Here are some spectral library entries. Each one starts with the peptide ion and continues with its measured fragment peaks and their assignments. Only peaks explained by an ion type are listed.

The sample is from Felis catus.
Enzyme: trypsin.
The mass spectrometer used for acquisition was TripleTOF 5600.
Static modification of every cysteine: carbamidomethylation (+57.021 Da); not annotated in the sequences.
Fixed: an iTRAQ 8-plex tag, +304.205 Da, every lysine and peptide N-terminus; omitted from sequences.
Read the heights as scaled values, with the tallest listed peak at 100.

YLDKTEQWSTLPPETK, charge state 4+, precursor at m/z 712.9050
- (136.08 28) "imm Y"
- (159.09 66) "imm W"
- (440.28 18) "a1"
- (451.32 70) "y1"
- (468.27 54) "b1"
- (552.36 56) "y2"
- (581.37 21) "b2"
- (681.41 38) "y3"
- (696.39 36) "b3"
- (760.46 17) "y4-H2O"
- (778.46 81) "y4"
- (875.51 100) "y5"
- (922.01 18) "b10-H2O²⁺"
- (1358.79 28) "b6"
- (1486.84 51) "b7"
- (1861.01 14) "b10"
Estimated confidence: probable

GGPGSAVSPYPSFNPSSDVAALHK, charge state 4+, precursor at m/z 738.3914
- (110.07 11) "imm H"
- (136.08 21) "imm Y"
- (187.11 5) "internal VS"
- (207.11 7) "internal SF-CO"
- (212.10 5) "internal NP"
- (217.10 5) "internal SF-H2O"
- (233.13 33) "internal PY-CO"
- (235.11 5) "internal SF"
- (261.12 12) "internal PY"
- (305.21 11) "cleaved tag"
- (314.15 17) "internal PSF-H2O"
- (332.16 9) "internal PSF"
- (349.15 5) "internal SFN"
- (362.23 25) "b1"
- (419.25 45) "b2"
- (446.21 26) "internal PSFN"
- (451.32 56) "y1"
- (573.33 23) "b4"
- (588.38 8) "y2"
- (632.37 17) "a5"
- (642.35 42) "b5-H2O"
- (660.36 52) "b5"
- (701.45 22) "y3"
- (713.39 35) "b6-H2O"
- (731.40 100) "b6"
- (772.50 23) "y4"
- (802.47 11) "a7"
- (830.46 39) "b7"
- (843.53 25) "y5"
- (889.51 4) "a8"
- (899.49 5) "b8-H2O"
- (917.50 35) "b8"
- (942.60 6) "y6"
- (1328.74 44) "y10"
- (1442.78 5) "y11"
Estimated confidence: confident